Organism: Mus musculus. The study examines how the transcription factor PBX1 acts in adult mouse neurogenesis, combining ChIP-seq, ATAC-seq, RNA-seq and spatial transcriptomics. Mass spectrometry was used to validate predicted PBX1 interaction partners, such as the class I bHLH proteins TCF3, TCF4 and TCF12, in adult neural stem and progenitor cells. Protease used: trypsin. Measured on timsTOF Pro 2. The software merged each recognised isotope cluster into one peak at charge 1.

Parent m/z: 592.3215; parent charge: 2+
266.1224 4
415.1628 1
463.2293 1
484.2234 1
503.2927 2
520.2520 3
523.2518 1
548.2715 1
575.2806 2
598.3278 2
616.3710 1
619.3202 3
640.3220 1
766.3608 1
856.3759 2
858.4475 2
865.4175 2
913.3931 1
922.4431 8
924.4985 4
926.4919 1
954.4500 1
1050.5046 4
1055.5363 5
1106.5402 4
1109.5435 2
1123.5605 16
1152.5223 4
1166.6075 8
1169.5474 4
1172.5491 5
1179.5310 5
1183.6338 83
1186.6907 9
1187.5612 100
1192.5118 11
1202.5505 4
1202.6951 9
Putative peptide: KMGNHLTNLR
Assignment confidence: strong
Formula: C49H86N18O14S | Calculated mass: 1182.6292 Da | Error: -0.6 ppm | Matched intensity: 30% | Stretches of unproven order: G3-H5, T7-R10
Peak assignments: 503.2927 is y(4), 616.3710 is y(5), 924.4985 is y(8), 1055.5363 is y(9), 1183.6338 is parent